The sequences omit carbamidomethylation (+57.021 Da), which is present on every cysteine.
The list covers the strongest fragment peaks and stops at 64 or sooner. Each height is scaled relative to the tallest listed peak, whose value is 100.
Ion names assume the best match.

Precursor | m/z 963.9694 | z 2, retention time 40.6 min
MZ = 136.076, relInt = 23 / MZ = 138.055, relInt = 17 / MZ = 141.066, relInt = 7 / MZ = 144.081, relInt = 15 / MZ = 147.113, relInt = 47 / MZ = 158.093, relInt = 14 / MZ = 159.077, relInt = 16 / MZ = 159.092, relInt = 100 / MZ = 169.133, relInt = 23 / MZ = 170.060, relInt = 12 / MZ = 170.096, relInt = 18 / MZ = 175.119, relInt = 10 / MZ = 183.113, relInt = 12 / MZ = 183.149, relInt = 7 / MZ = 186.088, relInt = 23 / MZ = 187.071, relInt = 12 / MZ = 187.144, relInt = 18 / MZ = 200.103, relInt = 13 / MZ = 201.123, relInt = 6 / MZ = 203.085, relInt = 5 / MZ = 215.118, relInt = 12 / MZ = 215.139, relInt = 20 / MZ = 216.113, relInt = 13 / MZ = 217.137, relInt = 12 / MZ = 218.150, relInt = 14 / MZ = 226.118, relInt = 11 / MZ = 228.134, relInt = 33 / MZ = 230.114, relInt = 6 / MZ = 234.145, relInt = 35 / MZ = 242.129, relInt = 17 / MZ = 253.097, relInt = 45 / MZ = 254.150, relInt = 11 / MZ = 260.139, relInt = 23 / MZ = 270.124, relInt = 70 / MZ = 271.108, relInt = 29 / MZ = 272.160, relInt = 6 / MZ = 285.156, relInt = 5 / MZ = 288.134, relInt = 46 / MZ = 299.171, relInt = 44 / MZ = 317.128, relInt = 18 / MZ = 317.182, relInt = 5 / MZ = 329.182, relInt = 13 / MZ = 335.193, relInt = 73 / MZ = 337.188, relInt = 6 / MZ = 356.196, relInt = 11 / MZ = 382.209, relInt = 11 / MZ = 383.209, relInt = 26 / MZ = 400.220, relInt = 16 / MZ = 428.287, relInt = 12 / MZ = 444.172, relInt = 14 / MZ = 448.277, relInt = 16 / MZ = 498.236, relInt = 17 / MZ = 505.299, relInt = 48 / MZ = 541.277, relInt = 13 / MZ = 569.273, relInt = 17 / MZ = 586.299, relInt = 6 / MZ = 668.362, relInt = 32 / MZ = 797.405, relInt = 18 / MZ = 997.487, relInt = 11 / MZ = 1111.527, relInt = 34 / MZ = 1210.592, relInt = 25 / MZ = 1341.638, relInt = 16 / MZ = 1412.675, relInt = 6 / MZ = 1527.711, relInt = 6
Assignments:
Imm-W	159.09
y3	335.19
b2-H2O	270.12
y5	505.30
y1	147.11
b2	288.13
internal LNA	299.17
y2	234.15
y10	1111.53
internal LN	228.13
y6	668.36
b3-H2O	383.21
y11	1210.59
internal NA	186.09
Imm-Y	136.08
a2	260.14
internal TL	215.14
y7	797.41
internal TL-CO	187.14
internal NAM	317.13
b5-NH3	569.27
b4-NH3	498.24
y4	448.28
internal TLNA	400.22
y12	1341.64
internal NAEE	444.17
internal NA-CO	158.09
internal TLN	329.18
internal GIT-H2O	254.15
y9	997.49
internal GIT	272.16
y13	1412.68
b5	586.30
internal VNA	285.16
internal AM	203.09
y3-H2O	317.18
Likeliest peptide: WTLNAMVNAEEYGITSK, probability 99%
Modified residues: none; Calculated mass: 1925.9193 Da; Error: +2.6 ppm; Matched intensity: 71%; Bond coverage: 13 of 16; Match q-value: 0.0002; Protein's organism: Vibrio anguillarum; Order not fixed by the main ion series: W1-T2, L3-N4, A9-E10

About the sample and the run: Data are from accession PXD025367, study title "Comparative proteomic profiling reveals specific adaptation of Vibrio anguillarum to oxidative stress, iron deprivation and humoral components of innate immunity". The sample was prepared from Vibrio anguillarum. Proteolysis: trypsin. Data were collected with HCD fragmentation on Q Exactive.